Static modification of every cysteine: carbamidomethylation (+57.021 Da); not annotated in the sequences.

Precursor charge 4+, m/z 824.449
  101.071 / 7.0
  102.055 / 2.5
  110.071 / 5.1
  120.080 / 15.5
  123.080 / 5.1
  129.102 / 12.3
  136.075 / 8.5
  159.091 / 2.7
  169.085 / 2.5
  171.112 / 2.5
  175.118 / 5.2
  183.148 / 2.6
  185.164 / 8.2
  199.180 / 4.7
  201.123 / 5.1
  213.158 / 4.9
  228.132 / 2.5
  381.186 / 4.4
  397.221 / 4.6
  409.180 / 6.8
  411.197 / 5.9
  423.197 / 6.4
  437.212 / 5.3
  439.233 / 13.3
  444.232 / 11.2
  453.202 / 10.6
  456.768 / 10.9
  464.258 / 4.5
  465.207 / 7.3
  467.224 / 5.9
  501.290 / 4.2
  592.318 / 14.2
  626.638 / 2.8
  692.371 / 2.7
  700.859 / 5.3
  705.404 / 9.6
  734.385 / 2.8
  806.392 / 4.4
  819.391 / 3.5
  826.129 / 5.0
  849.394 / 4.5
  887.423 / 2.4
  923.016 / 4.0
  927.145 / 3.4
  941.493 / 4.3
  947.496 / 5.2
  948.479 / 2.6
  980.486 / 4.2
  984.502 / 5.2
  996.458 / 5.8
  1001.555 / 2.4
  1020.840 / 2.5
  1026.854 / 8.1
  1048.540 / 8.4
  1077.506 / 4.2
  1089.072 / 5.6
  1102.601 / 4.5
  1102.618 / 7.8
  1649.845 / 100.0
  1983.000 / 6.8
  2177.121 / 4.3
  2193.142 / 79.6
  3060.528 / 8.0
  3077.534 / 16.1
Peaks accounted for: 175.118: y1 +R | 464.258: y4 +AAF | 592.318: y5 +Q | 705.404: y6 +I | 947.496: y8 +NQ | 1048.540: y9 +T | 1983.000: y18 | 2193.142: y20 +PI | 171.112: b2 +AV | 1001.555: b11 | 501.290: b11(2+) | 1102.618: b12 +T | 923.016: b19(2+) | 456.768: b10-18(2+) | 101.071: Q immonium | 120.080: F immonium
Hits:
- AVLKFAAATGATPIAGRFTPGTFTNQIQAAFR 90%
Theoretical neutral mass: 3293.7673 Da
Bonds covered: 11 of 31
Neutral mass: 3293.767 Da

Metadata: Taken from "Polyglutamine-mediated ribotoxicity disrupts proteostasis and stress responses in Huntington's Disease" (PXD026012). The study covers Homo sapiens and Mus musculus. Polysome or detergent-resistant aggregate proteins precipitated with methanol-chloroform, reduced, alkylated and trypsin digested in urea. Peptides were separated by nanoLC on a C18 EASY-Spray column and analysed by data-dependent MS/MS on a Q Exactive Plus or Orbitrap Elite. Conditions of this sample: method: HCD, Orbitrap MS/MS peak list (MaxQuant). The protease used was trypsin. Fragment m/z values are singly charged equivalents where a charge could be assigned, and as recorded otherwise.